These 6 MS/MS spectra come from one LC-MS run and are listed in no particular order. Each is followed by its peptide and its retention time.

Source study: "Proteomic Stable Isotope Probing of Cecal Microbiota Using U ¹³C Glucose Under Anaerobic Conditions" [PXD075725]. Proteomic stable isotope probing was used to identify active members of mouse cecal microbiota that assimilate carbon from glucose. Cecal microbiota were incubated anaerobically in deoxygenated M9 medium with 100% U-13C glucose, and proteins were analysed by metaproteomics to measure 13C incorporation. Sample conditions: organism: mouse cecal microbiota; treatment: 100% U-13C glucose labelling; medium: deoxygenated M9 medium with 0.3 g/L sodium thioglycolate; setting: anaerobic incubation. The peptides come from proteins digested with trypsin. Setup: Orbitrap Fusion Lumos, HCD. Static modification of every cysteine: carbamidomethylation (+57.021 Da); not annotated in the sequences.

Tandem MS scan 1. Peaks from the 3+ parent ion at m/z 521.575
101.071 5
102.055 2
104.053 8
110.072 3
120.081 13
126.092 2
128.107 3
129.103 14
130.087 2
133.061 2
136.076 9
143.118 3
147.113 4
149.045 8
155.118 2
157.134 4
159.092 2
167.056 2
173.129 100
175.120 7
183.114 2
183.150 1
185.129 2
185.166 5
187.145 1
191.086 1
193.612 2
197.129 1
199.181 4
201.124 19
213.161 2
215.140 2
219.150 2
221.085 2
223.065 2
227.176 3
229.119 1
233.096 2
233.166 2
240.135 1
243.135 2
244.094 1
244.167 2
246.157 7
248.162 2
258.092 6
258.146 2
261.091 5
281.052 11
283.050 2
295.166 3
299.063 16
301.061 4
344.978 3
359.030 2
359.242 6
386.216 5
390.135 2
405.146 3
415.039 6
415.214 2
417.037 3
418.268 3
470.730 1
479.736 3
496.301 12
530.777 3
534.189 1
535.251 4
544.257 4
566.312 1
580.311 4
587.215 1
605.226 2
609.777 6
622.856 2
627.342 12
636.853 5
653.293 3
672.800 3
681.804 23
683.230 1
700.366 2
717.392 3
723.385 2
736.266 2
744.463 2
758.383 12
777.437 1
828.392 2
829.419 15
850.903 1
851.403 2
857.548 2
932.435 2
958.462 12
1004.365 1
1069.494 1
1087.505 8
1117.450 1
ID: TVGSMEEAMMHIAR (confident)
Interpreted peaks: [(173.13, "a2"), (681.80, "y12++"), (201.12, "b2"), (829.42, "y7"), (627.34, "y5"), (758.38, "y6"), (958.46, "y8"), (496.30, "y4"), (104.05, "immonium M"), (1087.51, "y9"), (246.16, "y2"), (175.12, "y1"), (609.78, "y10++"), (359.24, "y3"), (261.09, "internal ME"), (157.13, "internal IA-CO"), (544.26, "y9++"), (535.25, "y9-H2O++"), (672.80, "y12-H2O++"), (653.29, "y11++"), (110.07, "immonium H"), (405.15, "internal GSME"), (479.74, "y8++"), (258.15, "b3"), (102.06, "immonium E"), (390.14, "internal MEE"), (415.21, "y7++"), (185.13, "internal IA"), (233.10, "internal ME-CO"), (183.11, "b2-H2O"), (240.14, "b3-H2O"), (470.73, "y8-H2O++"), (1069.49, "y9-H2O")]
Retention time: 50.0 min

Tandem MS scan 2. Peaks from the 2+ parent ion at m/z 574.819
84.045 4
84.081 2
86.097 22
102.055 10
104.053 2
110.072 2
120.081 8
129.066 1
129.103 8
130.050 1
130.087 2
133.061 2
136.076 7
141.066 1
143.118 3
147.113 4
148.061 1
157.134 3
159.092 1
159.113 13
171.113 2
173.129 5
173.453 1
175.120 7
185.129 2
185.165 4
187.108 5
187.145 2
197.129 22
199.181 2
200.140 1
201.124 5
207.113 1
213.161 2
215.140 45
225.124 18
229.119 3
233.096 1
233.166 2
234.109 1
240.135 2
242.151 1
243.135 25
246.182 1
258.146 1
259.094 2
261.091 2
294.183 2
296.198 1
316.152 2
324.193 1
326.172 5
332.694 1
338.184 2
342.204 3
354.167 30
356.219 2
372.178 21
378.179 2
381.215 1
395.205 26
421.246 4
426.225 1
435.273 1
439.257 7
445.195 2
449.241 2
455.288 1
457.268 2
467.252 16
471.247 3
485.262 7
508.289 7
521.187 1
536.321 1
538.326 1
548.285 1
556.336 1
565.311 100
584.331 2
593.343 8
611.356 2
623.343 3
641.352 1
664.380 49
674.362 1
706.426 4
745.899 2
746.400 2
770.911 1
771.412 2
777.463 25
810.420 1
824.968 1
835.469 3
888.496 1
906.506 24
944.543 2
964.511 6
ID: ELELVGIGYR (confident)
Interpreted peaks: [(565.31, "y5"), (664.38, "y6"), (215.14, "a2"), (354.17, "b3-H2O"), (395.21, "y3"), (243.14, "b2"), (777.46, "y7"), (906.51, "y8"), (86.10, "immonium L/I"), (372.18, "b3"), (225.12, "b2-H2O"), (467.25, "b4-H2O"), (102.06, "a1"), (508.29, "y4"), (175.12, "y1"), (136.08, "immonium Y"), (485.26, "b4"), (185.17, "internal LV-CO"), (84.05, "immonium E-H2O"), (143.12, "internal GI-CO"), (623.34, "b6-H2O"), (342.20, "internal ELV"), (213.16, "internal LV"), (338.18, "y2"), (356.22, "internal LEL"), (378.18, "y3-NH3"), (171.11, "internal GI"), (457.27, "a4"), (584.33, "b5"), (888.50, "y8-H2O"), (324.19, "internal ELV-H2O"), (548.29, "y5-NH3"), (556.34, "a5"), (641.35, "b6"), (455.29, "internal LELV"), (332.69, "y6++")]
Retention time: 51.8 min

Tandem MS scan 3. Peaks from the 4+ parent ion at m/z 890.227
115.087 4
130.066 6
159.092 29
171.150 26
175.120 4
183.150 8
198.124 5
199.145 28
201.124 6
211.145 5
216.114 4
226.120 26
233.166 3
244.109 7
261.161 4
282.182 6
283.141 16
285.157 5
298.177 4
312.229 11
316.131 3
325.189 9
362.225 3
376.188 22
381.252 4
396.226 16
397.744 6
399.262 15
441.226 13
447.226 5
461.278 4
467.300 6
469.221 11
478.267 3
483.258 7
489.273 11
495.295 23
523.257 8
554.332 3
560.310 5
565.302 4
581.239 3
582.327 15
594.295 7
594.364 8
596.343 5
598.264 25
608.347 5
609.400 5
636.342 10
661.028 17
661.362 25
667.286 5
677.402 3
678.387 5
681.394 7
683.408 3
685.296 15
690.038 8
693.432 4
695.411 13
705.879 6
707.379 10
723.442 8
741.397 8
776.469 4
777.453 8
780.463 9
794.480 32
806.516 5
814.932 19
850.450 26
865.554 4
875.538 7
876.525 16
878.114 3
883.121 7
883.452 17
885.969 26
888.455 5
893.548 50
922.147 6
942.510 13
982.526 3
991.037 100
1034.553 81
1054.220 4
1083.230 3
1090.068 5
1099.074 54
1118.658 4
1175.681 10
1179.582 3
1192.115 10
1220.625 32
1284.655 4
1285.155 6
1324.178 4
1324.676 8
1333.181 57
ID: VVLSPINAVPQGWESPLAAFAATLAHEQEVTRR (confident)
Interpreted peaks: [(991.04, "y18++"), (1034.55, "y19++"), (1333.18, "y24++"), (1099.07, "y20++"), (893.55, "b9"), (1220.63, "y22++"), (794.48, "b8"), (159.09, "immonium W"), (199.15, "b2"), (885.97, "y16++"), (226.12, "internal PQ"), (850.45, "y15++"), (171.15, "a2"), (661.36, "y18+++ isotope"), (598.26, "internal PQGWE"), (495.30, "internal PINAV"), (814.93, "y14++"), (661.03, "y18+++"), (876.53, "b9-NH3"), (283.14, "internal PQG"), (396.23, "internal PINA"), (685.30, "internal PQGWES"), (399.26, "b4"), (942.51, "y17++"), (469.22, "internal PQGW"), (312.23, "b3"), (1175.68, "b12"), (1192.12, "y21++"), (325.19, "internal PIN"), (183.15, "internal PI-CO"), (690.04, "y19+++"), (777.45, "b8-NH3"), (741.40, "y13++"), (1324.68, "y24-NH3++"), (723.44, "b7"), (244.11, "internal GW"), (875.54, "b9-H2O"), (922.15, "y25+++"), (1285.16, "y23++ isotope"), (201.12, "internal LS"), (282.18, "internal PLA"), (705.88, "y12++"), (285.16, "internal NAV"), (211.15, "internal PI"), (609.40, "b6"), (198.12, "internal PQ-CO"), (1090.07, "y20-H2O++"), (298.18, "internal LSP"), (216.11, "internal GW-CO"), (1324.18, "y24-H2O++"), (381.25, "b4-H2O"), (776.47, "b8-H2O"), (175.12, "y1"), (865.55, "a9"), (1118.66, "b11"), (1284.66, "y23++"), (316.13, "internal WE"), (982.53, "y18-NH3++")]
Retention time: 78.8 min

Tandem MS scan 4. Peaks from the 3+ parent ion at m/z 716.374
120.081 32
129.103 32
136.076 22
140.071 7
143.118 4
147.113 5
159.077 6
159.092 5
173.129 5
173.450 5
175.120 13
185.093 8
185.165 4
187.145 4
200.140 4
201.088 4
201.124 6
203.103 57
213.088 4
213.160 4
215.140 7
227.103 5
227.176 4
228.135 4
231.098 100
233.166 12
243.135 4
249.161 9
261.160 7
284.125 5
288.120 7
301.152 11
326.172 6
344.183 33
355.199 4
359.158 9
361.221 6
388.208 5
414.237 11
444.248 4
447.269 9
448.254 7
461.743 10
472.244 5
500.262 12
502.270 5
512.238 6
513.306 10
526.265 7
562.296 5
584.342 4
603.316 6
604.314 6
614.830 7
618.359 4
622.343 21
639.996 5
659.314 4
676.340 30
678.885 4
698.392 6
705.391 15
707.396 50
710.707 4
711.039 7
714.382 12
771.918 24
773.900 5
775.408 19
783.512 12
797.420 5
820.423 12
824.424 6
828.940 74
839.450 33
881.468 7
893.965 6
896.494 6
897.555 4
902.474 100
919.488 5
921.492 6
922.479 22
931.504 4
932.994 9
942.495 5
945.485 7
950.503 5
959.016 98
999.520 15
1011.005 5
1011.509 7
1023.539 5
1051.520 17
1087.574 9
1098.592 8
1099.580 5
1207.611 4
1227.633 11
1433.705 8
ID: TELFNEGIRPAVDSGLSVSR (confident)
Interpreted peaks: [(231.10, "b2"), (902.47, "y17++"), (959.02, "y18++"), (828.94, "y16++"), (203.10, "a2"), (707.40, "y14++"), (344.18, "b3"), (120.08, "immonium F"), (771.92, "y15++"), (622.34, "y12++"), (705.39, "y7"), (175.12, "y1"), (820.42, "y8"), (233.17, "internal LF-CO"), (359.16, "internal VDSG"), (1087.57, "y11"), (215.14, "internal EL-CO"), (711.04, "prec-NH3+++ isotope"), (261.16, "internal LF"), (448.25, "y4"), (201.12, "internal LS"), (361.22, "y3"), (698.39, "y14-H2O++"), (326.17, "b3-H2O"), (1023.54, "y19++"), (950.50, "y18-NH3++"), (173.13, "internal LS-CO"), (919.49, "y9"), (710.71, "prec-NH3+++"), (213.09, "b2-H2O"), (678.89, "y13++"), (618.36, "y6"), (243.14, "internal EL")]
Retention time: 51.9 min

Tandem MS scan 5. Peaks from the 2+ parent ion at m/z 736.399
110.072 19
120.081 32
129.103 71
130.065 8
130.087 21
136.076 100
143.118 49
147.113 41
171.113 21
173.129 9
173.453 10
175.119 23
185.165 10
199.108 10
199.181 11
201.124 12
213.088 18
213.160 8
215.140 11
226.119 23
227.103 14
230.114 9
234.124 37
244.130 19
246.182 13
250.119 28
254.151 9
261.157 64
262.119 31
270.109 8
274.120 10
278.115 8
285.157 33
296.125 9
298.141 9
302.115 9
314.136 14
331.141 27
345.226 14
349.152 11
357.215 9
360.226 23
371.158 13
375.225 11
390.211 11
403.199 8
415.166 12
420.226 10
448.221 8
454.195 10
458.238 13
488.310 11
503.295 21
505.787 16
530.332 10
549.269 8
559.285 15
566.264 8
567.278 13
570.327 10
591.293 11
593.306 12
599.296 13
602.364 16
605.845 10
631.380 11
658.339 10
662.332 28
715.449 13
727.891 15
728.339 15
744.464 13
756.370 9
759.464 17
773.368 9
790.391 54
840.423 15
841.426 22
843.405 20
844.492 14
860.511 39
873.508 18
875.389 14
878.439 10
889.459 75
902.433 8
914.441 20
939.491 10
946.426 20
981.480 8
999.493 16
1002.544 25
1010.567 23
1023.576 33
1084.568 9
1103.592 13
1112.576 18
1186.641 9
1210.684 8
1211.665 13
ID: NFSLHELTGIVNK (confident)
Interpreted peaks: [(129.10, "y1-H2O"), (261.16, "y2"), (147.11, "y1"), (234.12, "a2"), (120.08, "immonium F"), (262.12, "b2"), (331.14, "b3-H2O"), (360.23, "y3"), (1010.57, "y9"), (841.43, "b7"), (130.09, "y1-NH3"), (244.13, "y2-NH3"), (110.07, "immonium H"), (1112.58, "b10"), (873.51, "y8"), (505.79, "y9++"), (999.49, "b9"), (727.89, "prec-NH3++"), (728.34, "b6"), (744.46, "y7"), (599.30, "b5"), (349.15, "b3"), (631.38, "y6"), (605.85, "y11++"), (530.33, "y5"), (1210.68, "y11"), (981.48, "b9-H2O")]
Apparently also in the isolation window: GLNYYTGTIIEVK [z=2] - b2 171.11, y2 246.18, b3 285.16, y3 375.23, b4 448.22, y4 488.31, y7 759.46, y8 860.51, y9 1023.58, y10 1186.64
Retention time: 53.5 min

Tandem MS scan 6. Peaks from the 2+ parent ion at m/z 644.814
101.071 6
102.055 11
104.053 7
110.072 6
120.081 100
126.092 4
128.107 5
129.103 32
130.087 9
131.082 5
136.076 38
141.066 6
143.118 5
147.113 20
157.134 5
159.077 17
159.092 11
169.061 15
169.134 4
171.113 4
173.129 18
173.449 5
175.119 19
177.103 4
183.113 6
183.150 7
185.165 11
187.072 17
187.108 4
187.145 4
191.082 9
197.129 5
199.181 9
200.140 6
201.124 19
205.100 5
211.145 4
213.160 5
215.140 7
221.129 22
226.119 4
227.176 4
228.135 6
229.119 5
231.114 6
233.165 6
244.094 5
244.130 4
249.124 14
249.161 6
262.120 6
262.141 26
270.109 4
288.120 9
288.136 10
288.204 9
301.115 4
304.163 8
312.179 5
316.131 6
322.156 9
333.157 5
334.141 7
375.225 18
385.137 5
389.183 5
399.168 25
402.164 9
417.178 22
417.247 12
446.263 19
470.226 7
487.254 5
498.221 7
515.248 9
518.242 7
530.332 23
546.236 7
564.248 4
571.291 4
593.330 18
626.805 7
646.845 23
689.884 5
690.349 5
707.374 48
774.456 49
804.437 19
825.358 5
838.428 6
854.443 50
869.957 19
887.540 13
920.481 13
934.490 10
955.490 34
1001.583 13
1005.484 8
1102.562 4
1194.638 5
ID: EGFTFNFALDK (confident)
Interpreted peaks: [(120.08, "immonium F"), (854.44, "y7"), (707.37, "y6"), (955.49, "y8"), (129.10, "y1-H2O"), (262.14, "y2"), (417.18, "b4-H2O"), (147.11, "y1"), (446.26, "y4"), (375.23, "y3"), (593.33, "y5"), (159.08, "a2"), (187.07, "b2"), (169.06, "b2-H2O"), (102.06, "a1"), (130.09, "y1-NH3"), (334.14, "b3"), (316.13, "b3-H2O"), (333.16, "internal NFA"), (825.36, "b7-H2O"), (690.35, "y6-NH3"), (564.25, "b5-H2O"), (1102.56, "y9"), (571.29, "y10-H2O++"), (244.13, "y2-H2O")]
Retention time: 67.3 min